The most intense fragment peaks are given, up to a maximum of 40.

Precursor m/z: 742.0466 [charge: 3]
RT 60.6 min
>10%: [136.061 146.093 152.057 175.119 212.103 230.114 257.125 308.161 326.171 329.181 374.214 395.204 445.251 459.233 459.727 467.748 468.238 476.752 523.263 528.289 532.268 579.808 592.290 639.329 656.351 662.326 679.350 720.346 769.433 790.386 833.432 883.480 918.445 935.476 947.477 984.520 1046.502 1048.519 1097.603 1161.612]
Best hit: QTIAHQQQQLTNLQM(ox)AAQR, probability 99%
Mods: oxidation on M15
Molecular formula: C91H154N32O31S
Precursor mass error: +0.1 ppm
Intensity explained: 88%
Bond coverage: 12 of 18
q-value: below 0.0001
Species: Homo sapiens
Order not shown by the fragments: Q1-T2, I3-Q6, A17-Q18
Assigned peaks: 175.119 y1+ +R, 374.214 y3+ +AQ, 445.251 y4+ +A, 592.290 y5+ +M(ox), 720.346 y6+ +Q, 833.432 y7+ +L, 947.477 y8+ +N, 1048.519 y9+ +T, 1161.612 y10+ +L, 230.114 b2+ +QT, 679.350 b6+, 935.476 b8+ +QQ, 468.238 b8++, 532.268 b9++ +Q, 639.329 b11++ +LT, 528.289 y5-CH4SO+, 656.351 y6-CH4SO+, 769.433 y7-CH4SO+, 883.480 y8-CH4SO+, 984.520 y9-CH4SO+, 1097.603 y10-CH4SO+, 212.103 b2-H2O+, 326.171 b3-NH3+, 662.326 b6-NH3+, 790.386 b7-NH3+, 395.204 b7-H2O++, 918.445 b8-NH3+, 459.233 b8-H2O++, 459.727 b8-NH3++, 1046.502 b9-NH3+, 523.263 b9-H2O++, 579.808 b10-H2O++, 257.125 internal QQ, 329.181 internal LTN

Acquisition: Sample source (organism): Homo sapiens. The sample: strain: MDA-MB-231; material: cell lysate; extract: RNA pull-down with biotinylated antisense probe, on-bead tryptic digest. Protein cleavage by trypsin. MS/MS on Orbitrap Exploris 480, fragmentation by HCD.